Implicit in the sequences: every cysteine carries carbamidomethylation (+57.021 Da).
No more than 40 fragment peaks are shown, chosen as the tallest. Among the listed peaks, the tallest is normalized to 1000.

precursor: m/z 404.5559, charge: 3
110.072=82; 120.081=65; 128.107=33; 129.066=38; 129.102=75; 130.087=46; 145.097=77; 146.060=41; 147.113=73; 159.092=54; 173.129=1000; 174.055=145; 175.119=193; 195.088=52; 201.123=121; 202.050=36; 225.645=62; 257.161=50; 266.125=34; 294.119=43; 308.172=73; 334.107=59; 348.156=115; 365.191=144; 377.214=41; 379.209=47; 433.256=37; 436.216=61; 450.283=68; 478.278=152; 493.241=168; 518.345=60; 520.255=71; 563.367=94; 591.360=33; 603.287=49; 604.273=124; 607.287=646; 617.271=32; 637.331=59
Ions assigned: 147.113 -> y1 +K, 436.216 -> y3 +AW[Dioxidation], 493.241 -> y4 +G, 308.172 -> b3 +VAH, 365.191 -> b4 +G, 478.278 -> b5 +L, 591.360 -> b6 +L, 129.102 -> y1-H2O, 130.087 -> y1-NH3, 348.156 -> y2-NH3, 604.273 -> y5-NH3, 450.283 -> a5, 563.367 -> a6, 266.125 -> int(AHG), 379.209 -> int(AHGL), 110.072 -> imm. H, 159.092 -> imm. W
Peptide: VAHGLLQGAW[Dioxidation]K (confidence 90%)
Mods: dioxidation on W10; Matched intensity: 32%; Cleavages seen: 7 of 10; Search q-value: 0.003; Observed mass: 1210.646 Da; Residues whose order the peaks leave open: V1-H3, A9-W10

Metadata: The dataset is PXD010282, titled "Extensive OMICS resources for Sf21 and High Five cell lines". Species listed for the study: Spodoptera frugiperda and Trichoplusia ni. Sample conditions: strain: Sf21; material: cells; extract: tryptic peptides, high pH reversed-phase prefractionated; method: MaxQuant Andromeda peak list, HCD FTMS. The sample was digested using trypsin. These are deconvoluted peaks, so an ion of higher charge, the precursor included, can appear at its 1+ m/z.